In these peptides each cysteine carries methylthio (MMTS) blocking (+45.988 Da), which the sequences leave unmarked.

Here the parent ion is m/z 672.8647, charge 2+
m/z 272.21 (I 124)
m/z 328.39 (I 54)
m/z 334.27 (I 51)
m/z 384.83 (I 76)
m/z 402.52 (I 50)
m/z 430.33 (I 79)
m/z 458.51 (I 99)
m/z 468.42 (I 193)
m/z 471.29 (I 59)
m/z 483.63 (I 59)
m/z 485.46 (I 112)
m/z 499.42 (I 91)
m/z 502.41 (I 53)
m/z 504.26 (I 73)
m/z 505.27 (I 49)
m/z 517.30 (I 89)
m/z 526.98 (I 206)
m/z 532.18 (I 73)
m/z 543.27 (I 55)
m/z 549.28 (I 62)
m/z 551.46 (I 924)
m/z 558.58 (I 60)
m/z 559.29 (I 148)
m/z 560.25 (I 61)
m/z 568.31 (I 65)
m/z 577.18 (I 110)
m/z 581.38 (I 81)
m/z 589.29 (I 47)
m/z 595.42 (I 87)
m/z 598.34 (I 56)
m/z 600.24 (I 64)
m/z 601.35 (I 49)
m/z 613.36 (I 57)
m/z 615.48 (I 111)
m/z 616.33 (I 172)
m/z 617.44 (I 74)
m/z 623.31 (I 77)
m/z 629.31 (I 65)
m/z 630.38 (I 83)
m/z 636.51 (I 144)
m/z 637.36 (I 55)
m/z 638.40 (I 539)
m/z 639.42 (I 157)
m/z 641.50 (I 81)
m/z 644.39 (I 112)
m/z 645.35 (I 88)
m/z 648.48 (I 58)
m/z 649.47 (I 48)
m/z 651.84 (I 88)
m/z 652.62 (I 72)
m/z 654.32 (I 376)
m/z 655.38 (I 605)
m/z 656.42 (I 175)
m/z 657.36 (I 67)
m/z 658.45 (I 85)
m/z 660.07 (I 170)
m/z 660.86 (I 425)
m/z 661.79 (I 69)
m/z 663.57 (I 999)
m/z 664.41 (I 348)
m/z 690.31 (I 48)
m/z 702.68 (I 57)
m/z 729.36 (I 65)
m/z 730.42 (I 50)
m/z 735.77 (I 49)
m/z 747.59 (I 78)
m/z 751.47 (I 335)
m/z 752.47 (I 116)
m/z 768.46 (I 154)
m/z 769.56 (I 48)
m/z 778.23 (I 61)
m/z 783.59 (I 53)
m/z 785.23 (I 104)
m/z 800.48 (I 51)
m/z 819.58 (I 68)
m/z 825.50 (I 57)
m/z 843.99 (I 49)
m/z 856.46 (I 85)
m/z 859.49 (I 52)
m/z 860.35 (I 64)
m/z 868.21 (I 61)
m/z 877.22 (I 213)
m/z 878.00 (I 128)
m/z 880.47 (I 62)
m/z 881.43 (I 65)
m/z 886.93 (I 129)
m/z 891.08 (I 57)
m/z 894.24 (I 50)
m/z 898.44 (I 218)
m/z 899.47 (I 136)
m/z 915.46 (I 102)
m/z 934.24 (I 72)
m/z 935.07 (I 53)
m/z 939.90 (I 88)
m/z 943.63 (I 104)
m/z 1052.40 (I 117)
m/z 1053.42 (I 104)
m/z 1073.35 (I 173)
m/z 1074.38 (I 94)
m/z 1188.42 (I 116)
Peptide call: GGEWFLGLGRPR
How sure: high, 99%
PTMs: none; Molecular formula: C62H93N19O15; Intensity explained: 46%; Cleavages seen: 8 of 11; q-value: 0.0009; Protein match: NADH dehydrogenase [ubiquinone] flavoprotein 1, mitochondrial (BEMITA_LOCUS1624, A0A9P0A0Z5); Position in protein: 272-283; Measured neutral mass: 1343.715 Da
Identified fragments: 272.21 = y2, 485.46 = y4, 598.34 = y5, 655.38 = y6, 768.46 = y7, 915.46 = y8, 458.51 = y8++, 551.46 = y9++, 644.39 = y11++, 430.33 = b4, 577.18 = b5, 690.31 = b6, 860.35 = b8, 1073.35 = b10, 581.38 = y5-NH3, 638.40 = y6-NH3, 751.47 = y7-NH3, 898.44 = y8-NH3, 559.29 = b5-H2O, 729.36 = b7-H2O, 549.28 = a5, 663.57 = parent-H2O++, 560.25 = b5-H2O isotope, 639.42 = y6-NH3 isotope, 656.42 = y6 isotope, 752.47 = y7-NH3 isotope, 769.56 = y7 isotope, 1074.38 = b10 isotope

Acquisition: Biological source: Bemisia tabaci. Conditions of this sample: material: whole adult insects; medium: cotton seedlings. Protease used: trypsin. Recorded on LTQ Orbitrap Velos. The fragment scans are low resolution (about ±0.5 m/z).